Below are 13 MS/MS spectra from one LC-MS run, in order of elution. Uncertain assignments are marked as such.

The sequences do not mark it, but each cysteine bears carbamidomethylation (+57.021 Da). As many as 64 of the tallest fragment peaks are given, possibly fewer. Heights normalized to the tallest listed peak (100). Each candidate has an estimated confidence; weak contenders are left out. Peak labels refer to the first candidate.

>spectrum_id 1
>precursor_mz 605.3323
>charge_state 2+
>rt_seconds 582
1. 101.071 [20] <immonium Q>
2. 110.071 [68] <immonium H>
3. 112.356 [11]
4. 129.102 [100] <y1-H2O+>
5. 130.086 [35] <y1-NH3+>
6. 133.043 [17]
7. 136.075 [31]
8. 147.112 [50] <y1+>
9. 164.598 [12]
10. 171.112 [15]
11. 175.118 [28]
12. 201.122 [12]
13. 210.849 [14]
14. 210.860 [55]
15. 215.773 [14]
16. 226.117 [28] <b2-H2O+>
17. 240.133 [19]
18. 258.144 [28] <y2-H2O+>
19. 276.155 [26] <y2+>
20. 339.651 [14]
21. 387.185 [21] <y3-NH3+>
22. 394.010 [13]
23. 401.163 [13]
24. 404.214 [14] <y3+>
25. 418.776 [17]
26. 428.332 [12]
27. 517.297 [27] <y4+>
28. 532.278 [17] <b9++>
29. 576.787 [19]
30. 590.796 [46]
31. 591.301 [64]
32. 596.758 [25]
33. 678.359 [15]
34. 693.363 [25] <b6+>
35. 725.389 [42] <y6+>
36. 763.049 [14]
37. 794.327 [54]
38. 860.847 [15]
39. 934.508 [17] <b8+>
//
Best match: KDIQHALQEK [fairly high]
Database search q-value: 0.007
Order taken from the database: K1-Q4, H5-A6

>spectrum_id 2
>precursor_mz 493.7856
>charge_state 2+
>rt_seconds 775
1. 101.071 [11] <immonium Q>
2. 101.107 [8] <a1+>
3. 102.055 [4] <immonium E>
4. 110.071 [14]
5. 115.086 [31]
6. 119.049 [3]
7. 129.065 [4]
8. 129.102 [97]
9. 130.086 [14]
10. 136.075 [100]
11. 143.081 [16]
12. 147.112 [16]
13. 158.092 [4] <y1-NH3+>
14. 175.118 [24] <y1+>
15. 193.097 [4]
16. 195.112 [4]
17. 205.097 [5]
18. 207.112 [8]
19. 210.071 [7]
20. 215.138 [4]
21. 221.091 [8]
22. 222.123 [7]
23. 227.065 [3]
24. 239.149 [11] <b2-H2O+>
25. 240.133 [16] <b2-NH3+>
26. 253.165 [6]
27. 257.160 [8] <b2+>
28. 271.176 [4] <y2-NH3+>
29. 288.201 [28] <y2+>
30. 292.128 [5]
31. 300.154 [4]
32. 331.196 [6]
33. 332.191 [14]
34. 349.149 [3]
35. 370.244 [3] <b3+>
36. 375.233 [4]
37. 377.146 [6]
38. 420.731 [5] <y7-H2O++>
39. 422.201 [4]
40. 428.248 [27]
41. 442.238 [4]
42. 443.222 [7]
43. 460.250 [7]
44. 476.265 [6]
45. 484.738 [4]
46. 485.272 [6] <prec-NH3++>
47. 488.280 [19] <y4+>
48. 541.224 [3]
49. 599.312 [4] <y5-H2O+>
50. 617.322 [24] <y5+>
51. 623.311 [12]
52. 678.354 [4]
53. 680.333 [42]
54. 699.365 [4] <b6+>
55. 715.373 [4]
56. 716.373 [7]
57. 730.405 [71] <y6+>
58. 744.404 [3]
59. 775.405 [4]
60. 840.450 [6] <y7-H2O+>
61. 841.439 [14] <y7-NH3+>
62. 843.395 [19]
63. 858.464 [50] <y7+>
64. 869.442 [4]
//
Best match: KQLEAEIR [fairly high]
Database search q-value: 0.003
Order taken from the database: A5-E6
Further peaks fit a co-eluting peptide: AAYGYQGQK [z=2] - 143.081 (b2+), 147.112 (y1+), 332.191 (y3+), 460.250 (y4+), 623.311 (y5+), 680.333 (y6+), 843.395 (y7+)

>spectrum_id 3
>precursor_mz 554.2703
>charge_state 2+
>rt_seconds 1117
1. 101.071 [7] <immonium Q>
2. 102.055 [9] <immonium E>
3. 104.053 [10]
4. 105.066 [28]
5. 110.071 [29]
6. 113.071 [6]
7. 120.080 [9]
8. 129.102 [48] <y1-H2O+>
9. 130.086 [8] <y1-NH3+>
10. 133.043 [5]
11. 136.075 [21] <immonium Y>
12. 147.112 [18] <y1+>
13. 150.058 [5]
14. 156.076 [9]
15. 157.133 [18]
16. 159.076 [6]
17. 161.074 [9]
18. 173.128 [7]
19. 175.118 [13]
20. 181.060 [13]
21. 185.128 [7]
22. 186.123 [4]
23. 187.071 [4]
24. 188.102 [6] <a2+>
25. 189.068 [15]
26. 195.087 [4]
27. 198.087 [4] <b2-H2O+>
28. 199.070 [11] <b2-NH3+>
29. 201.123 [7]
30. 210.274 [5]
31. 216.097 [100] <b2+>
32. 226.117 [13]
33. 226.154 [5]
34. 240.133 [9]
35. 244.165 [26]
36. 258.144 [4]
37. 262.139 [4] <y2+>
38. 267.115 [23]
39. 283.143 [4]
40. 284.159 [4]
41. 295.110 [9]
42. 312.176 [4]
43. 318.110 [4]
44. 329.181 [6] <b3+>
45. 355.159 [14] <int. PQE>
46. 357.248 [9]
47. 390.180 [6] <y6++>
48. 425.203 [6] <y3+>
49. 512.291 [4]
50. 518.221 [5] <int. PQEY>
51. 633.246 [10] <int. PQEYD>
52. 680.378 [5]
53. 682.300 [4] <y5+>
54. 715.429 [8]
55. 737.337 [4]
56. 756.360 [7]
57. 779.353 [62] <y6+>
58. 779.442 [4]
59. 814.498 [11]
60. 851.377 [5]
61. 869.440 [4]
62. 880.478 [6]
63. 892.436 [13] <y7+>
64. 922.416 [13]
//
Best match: SQIPQEYDK [fairly high]
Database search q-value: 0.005
Order taken from the database: S1-Q2, Q5-E6

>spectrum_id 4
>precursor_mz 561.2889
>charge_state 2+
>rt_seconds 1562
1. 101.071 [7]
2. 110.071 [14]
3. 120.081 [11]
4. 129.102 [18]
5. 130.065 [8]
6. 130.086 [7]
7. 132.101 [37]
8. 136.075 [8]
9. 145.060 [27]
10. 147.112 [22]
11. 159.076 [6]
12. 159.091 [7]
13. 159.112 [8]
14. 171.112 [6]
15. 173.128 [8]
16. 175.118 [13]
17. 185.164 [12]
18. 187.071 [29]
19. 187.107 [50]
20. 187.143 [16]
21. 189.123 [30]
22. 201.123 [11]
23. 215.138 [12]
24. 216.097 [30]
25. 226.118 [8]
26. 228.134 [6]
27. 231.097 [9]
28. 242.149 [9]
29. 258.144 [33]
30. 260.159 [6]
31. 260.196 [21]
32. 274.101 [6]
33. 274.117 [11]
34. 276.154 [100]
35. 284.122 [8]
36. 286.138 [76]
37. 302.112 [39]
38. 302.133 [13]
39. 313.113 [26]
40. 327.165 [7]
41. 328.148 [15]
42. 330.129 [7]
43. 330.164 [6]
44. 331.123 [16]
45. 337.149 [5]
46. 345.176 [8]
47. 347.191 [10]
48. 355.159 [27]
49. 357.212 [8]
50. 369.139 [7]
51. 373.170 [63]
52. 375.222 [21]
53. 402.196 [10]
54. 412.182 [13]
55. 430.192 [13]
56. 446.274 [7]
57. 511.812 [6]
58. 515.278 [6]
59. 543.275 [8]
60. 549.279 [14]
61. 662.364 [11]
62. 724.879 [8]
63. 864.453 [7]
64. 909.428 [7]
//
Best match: not identified

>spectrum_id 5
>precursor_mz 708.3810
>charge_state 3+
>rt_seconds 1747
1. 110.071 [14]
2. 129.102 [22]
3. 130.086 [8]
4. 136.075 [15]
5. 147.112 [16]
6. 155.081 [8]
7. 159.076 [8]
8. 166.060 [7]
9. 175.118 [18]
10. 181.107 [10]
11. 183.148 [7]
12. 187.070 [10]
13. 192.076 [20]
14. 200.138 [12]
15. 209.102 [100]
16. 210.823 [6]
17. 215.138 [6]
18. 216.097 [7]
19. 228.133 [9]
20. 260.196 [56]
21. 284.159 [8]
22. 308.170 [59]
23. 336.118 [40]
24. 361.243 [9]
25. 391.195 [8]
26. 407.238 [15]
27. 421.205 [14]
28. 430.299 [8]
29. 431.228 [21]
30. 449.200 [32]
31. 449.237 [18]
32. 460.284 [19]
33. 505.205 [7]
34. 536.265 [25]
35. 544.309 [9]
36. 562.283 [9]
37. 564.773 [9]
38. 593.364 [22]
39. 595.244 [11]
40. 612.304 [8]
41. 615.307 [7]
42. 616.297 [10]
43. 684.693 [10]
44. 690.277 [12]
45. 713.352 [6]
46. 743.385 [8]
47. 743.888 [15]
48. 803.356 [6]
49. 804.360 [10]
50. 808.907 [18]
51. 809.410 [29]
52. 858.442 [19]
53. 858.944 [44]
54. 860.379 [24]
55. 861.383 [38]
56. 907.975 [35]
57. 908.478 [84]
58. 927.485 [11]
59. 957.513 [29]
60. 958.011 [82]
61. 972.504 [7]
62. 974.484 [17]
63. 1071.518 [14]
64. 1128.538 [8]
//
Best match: unidentified

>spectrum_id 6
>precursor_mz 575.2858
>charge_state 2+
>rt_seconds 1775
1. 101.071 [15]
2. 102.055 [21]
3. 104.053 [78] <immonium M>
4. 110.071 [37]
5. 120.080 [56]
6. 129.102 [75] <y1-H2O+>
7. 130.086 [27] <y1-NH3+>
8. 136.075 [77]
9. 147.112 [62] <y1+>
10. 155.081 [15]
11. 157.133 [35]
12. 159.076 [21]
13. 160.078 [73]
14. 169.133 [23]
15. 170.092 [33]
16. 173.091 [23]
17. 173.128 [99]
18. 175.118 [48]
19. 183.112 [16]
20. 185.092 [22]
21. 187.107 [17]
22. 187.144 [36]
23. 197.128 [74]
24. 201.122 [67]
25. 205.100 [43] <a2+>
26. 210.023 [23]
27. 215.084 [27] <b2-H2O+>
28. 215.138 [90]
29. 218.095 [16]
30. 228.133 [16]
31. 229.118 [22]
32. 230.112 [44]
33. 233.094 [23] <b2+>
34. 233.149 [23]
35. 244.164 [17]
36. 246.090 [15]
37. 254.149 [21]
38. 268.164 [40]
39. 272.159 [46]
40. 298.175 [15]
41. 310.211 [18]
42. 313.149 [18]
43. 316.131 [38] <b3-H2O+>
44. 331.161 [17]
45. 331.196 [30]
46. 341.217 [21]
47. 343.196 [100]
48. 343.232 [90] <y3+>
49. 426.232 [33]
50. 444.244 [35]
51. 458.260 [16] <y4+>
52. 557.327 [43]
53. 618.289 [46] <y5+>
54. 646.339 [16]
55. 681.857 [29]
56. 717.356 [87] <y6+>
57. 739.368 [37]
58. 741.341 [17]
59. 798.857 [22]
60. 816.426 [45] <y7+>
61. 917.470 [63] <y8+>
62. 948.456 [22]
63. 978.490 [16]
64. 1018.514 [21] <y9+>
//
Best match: MTTVVCDPVK [high]
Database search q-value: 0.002
Order taken from the database: P8-V9

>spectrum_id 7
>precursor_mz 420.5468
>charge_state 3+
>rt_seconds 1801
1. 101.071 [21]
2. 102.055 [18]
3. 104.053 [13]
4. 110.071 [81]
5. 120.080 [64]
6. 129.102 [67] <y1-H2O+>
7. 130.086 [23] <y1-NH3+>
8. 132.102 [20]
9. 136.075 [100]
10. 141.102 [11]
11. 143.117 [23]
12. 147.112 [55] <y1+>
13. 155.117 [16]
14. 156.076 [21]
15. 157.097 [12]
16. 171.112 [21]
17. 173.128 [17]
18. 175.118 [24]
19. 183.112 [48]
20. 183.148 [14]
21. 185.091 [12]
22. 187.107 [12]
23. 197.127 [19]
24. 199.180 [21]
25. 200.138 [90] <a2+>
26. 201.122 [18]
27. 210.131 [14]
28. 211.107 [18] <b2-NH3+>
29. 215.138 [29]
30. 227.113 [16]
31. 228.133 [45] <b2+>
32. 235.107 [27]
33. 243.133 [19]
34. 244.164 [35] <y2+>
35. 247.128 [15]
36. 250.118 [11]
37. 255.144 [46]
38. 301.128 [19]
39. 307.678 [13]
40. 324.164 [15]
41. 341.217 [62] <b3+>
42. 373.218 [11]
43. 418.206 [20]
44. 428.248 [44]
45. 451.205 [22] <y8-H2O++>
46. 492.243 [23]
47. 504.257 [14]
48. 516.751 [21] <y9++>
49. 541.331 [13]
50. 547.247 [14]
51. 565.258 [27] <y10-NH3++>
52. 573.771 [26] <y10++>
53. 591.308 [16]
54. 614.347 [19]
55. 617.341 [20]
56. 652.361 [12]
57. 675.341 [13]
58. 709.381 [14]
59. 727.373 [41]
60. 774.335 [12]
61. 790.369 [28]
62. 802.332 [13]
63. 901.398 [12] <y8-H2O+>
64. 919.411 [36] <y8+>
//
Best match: LNLGANSWCPK [medium]

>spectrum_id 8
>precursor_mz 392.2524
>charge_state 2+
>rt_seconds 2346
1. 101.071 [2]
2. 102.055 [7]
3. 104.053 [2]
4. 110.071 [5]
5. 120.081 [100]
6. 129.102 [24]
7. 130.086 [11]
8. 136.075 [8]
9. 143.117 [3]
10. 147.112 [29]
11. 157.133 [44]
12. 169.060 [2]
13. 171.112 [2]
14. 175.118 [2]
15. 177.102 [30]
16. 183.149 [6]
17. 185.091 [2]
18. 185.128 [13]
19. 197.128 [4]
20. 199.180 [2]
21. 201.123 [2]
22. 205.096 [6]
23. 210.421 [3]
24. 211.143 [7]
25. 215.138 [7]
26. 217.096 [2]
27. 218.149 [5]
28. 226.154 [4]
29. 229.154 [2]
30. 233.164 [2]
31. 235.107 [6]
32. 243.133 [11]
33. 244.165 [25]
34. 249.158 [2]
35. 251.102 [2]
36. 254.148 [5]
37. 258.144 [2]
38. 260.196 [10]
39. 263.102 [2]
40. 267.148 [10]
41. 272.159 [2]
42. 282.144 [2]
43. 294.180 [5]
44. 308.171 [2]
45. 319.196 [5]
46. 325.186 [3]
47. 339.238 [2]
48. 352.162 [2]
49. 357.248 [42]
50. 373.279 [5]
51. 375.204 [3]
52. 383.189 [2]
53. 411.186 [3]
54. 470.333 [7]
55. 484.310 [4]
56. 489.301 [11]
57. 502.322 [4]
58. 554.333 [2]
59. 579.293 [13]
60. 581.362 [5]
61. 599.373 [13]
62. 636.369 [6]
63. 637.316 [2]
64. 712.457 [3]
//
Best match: unidentified

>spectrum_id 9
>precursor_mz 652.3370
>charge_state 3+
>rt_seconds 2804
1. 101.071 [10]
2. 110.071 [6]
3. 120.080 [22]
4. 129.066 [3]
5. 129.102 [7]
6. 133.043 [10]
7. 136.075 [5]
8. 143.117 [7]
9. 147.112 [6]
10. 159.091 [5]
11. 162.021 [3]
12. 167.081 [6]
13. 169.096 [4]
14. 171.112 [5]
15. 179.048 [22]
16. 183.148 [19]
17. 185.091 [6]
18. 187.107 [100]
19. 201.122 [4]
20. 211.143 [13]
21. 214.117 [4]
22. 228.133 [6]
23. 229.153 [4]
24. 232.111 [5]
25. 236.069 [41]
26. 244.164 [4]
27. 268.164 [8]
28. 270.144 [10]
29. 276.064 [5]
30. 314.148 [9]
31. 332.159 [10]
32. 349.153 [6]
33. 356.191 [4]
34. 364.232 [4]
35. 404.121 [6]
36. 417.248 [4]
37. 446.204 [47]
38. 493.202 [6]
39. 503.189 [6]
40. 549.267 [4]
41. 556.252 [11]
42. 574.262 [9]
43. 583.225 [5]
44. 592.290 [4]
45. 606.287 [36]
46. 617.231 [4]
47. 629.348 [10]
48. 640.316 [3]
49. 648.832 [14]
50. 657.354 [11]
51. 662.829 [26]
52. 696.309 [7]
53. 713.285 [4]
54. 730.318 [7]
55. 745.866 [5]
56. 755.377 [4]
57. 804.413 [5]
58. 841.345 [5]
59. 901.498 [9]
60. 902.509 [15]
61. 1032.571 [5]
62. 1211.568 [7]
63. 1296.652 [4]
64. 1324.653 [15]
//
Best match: unknown

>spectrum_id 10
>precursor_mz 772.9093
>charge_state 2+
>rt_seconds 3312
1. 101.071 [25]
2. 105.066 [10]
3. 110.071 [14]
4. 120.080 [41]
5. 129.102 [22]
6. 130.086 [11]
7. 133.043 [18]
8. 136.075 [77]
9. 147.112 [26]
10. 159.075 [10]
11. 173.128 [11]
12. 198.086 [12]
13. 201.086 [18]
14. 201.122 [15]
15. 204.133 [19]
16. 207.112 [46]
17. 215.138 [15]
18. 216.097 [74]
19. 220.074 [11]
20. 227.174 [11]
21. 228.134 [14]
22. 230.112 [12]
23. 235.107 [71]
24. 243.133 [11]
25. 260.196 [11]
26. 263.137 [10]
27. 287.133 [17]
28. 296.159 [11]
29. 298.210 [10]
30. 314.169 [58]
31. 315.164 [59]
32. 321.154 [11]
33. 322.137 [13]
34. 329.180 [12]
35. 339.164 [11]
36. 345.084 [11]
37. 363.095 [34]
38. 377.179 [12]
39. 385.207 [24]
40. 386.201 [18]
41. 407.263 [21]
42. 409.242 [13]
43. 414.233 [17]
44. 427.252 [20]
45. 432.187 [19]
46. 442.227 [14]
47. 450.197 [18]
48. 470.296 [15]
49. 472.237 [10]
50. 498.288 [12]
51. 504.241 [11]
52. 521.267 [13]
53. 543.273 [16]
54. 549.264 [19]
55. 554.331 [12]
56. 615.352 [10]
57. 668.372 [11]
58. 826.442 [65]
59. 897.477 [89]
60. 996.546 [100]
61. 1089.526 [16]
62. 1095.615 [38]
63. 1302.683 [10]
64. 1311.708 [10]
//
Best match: not identified

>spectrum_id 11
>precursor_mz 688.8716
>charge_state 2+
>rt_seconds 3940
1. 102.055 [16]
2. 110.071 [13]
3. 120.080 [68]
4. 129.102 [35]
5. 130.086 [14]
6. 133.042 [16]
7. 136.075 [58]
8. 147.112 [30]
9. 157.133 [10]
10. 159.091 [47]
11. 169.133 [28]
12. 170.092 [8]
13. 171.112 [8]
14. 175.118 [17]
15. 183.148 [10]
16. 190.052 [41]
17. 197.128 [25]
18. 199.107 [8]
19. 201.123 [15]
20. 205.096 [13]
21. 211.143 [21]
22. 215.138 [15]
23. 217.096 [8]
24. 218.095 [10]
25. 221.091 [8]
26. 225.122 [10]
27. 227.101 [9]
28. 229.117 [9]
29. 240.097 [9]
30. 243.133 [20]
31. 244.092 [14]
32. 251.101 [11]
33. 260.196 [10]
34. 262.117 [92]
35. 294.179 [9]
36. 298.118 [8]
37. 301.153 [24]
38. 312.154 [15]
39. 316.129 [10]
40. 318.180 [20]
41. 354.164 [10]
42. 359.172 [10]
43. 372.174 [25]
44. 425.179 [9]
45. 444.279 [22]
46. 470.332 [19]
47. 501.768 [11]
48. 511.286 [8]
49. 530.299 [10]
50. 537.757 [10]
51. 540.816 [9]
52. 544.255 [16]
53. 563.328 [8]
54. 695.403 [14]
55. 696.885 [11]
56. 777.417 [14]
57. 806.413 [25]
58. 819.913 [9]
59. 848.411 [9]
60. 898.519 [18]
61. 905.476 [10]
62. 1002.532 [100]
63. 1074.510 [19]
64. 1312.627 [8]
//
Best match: not identified

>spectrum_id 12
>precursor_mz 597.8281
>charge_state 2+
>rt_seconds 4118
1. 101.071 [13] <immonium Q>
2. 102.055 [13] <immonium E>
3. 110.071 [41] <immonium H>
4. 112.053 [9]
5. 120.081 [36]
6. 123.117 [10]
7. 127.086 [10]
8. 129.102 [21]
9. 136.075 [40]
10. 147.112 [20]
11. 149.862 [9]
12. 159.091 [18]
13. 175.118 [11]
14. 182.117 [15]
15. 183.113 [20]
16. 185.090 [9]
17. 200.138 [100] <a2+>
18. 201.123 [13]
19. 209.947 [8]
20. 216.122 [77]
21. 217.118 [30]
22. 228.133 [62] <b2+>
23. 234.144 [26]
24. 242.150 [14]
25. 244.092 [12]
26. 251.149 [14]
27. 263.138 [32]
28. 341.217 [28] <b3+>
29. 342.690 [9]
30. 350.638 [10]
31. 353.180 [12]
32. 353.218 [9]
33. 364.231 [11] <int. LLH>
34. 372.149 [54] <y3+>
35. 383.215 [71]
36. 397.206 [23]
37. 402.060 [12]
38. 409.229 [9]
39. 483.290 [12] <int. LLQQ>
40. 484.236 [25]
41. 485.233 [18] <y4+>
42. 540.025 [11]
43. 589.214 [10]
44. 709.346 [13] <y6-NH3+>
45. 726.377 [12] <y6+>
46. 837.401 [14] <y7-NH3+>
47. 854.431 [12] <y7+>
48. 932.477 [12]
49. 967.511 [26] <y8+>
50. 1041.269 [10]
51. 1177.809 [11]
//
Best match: NLLQQLLHSE [fairly high]
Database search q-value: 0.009
Order taken from the database: N1-L2, Q5-L6, H8-E10

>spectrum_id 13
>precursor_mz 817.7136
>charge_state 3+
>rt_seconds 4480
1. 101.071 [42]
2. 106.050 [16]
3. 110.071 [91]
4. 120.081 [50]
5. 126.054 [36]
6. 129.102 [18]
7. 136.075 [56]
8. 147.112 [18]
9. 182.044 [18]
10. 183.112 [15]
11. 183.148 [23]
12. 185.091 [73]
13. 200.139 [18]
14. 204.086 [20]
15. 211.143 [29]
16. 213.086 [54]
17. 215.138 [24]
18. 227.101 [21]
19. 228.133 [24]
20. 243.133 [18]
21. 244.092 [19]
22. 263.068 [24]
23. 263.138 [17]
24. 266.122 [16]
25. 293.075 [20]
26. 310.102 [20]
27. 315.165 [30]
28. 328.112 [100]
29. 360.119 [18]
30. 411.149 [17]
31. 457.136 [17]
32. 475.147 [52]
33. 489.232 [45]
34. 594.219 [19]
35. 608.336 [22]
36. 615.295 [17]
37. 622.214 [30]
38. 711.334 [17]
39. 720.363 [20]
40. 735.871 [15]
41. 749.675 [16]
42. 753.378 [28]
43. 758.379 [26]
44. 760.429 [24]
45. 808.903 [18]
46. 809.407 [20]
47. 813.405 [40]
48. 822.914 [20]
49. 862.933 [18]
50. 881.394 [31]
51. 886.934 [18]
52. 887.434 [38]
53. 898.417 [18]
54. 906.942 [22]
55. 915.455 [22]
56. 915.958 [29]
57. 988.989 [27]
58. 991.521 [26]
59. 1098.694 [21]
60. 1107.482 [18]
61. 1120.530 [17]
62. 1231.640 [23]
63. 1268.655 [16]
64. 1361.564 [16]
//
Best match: unassigned

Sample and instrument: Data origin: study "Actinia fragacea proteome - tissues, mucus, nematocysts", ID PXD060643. The specimen is from Actinia fragacea. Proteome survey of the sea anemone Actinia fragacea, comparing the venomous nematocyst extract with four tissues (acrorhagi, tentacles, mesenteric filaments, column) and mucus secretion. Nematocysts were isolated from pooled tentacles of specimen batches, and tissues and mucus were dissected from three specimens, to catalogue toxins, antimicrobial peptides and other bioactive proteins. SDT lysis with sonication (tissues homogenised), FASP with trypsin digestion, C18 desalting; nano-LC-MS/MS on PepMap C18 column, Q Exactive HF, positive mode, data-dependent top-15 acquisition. The sample: extract: SDT buffer protein extract, trypsin digest. Proteolytic enzyme: trypsin. What were the spectra measured on? Q Exactive HF.